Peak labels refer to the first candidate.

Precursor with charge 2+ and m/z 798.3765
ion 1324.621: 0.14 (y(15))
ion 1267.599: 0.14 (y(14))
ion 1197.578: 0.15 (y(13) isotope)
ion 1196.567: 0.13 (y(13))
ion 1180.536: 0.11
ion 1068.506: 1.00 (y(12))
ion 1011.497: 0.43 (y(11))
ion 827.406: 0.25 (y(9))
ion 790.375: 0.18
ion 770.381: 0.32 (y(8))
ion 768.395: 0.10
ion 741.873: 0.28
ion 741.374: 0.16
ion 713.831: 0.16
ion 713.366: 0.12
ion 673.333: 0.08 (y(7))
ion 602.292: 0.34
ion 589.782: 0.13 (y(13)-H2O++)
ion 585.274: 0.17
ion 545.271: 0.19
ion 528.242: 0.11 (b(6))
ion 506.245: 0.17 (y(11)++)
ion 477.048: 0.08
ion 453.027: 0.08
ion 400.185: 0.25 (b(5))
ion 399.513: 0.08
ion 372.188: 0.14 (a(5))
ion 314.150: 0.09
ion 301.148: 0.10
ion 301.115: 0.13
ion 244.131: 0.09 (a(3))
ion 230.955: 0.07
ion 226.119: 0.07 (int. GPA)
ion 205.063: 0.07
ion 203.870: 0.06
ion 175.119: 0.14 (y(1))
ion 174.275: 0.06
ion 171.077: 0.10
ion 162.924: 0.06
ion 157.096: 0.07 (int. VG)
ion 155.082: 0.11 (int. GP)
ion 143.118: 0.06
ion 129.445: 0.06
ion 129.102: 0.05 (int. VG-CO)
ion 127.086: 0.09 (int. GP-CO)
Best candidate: GDVGAQGPSGPSGPAGER - 99%
Mods: none
Theoretical neutral mass: 1594.7336 Da
Precursor mass error: +3.1 ppm
Cleavage: one end was not made by the enzyme
Residues the ladder does not order: G1-V3, P8-S9, S12-E17

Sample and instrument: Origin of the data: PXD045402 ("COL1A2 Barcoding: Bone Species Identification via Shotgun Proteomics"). The study develops a collagen (COL1A2) protein barcoding method that identifies the species of fragmentary bones by shotgun proteomics and sequence database searches. Bone samples from 30 vertebrate species, from mammals to fish, were analysed. Experimental condition: material: bone; organism: Xiphias gladius (swordfish); extract: EDTA-decalcified, heat-gelatinized collagen, trypsin digest. The digest was prepared with trypsin. These are HCD spectra acquired on Q Exactive.